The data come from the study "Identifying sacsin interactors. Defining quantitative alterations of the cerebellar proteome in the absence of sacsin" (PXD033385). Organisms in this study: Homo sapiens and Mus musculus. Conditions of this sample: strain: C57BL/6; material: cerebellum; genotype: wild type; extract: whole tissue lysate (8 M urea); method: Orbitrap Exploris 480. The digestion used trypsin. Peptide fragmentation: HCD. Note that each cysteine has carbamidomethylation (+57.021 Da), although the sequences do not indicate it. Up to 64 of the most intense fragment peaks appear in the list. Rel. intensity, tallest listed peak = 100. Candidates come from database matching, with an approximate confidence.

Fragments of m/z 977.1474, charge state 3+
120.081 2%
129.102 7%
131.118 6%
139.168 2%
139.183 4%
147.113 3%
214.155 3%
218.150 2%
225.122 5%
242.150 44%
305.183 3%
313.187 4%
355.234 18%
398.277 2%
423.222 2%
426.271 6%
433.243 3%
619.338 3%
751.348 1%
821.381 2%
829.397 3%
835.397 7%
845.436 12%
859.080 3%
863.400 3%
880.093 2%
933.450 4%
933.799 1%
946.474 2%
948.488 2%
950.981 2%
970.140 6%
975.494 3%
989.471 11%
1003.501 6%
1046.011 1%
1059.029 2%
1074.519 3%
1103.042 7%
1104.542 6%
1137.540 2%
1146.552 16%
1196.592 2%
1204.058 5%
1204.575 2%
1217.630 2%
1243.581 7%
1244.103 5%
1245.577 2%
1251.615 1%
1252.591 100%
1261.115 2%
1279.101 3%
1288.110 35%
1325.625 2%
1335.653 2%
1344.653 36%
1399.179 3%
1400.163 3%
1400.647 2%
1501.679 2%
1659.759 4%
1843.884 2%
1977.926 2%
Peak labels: {"147.113": "y1", "218.150": "y2", "305.183": "y3", "433.243": "y4", "619.338": "y6", "845.436": "y8", "423.222": "y8^2+", "946.474": "y9", "1003.501": "y10", "1104.542": "y11", "1217.630": "y12", "1977.926": "y18", "989.471": "y18^2+", "1046.011": "y19^2+", "1074.519": "y20^2+", "1103.042": "y21^2+", "1146.552": "y22^2+", "1204.058": "y23^2+", "1252.591": "y24^2+", "1288.110": "y25^2+", "859.080": "y25^3+", "1344.653": "y26^2+", "242.150": "b2", "355.234": "b3", "426.271": "b4", "129.102": "y1-H2O", "1137.540": "y22-H2O^2+", "1243.581": "y24-H2O^2+", "1279.101": "y25-H2O^2+", "1335.653": "y26-H2O^2+", "1400.163": "y27-NH3^2+", "225.122": "b2-NH3", "214.155": "a2", "398.277": "a4", "313.187": "int QIA"}
Peptide call: IQIAPDSGGLPERSCMLTGTPESVQSAK, probability 99%
PTMs: only the fixed ones | Calculated monoisotopic mass: 2928.4321 Da | Explained intensity: 82% | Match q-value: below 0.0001 | Residues whose order the peaks leave open: I1-Q2, P11-M16, P21-E22, S23-V24